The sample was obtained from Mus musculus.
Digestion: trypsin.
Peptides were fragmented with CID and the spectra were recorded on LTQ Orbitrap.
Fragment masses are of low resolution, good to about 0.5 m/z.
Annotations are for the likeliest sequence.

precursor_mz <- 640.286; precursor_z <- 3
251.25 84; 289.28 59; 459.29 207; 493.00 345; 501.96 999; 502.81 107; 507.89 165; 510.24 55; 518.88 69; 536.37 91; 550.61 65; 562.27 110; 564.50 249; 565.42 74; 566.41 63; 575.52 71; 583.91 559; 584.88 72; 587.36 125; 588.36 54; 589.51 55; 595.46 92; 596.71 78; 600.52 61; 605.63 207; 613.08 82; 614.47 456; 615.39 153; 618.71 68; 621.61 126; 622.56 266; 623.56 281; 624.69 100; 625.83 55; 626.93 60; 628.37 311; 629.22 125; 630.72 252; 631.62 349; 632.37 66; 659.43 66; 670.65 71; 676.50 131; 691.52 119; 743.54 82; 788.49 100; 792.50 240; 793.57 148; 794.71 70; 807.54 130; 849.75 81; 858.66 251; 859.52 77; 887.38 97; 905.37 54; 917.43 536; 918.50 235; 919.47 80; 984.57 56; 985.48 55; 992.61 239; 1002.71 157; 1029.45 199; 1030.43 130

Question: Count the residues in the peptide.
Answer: Residue count: 16.

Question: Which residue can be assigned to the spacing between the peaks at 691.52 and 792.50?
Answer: For a gap of 100.98, the match is threonine (T), with residue mass 101.05.

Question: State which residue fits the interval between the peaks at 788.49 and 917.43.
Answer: The gap comes to 128.94. The residue that fits is glutamate (E), residue mass 129.04.

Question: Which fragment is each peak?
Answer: y5+ 562.27 | y6+ 691.52 | y7+ 792.50 | y8+ 905.37 | y9+ 1002.71 | y9++ 501.96 | b5+ 659.43 | b6+ 788.49 | b7+ 917.43 | b7++ 459.29 | b8++ 507.89 | b9++ 564.50 | b12++ 743.54 | b14++ 858.66 | y9-H2O+ 984.57 | y9-H2O++ 493.00 | y7+ M+1 793.57 | b7+ M+1 918.50

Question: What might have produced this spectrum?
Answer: DREEEEEPLTEQTEGK - 99%

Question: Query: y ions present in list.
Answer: y5, y6, y7, y8 and y9.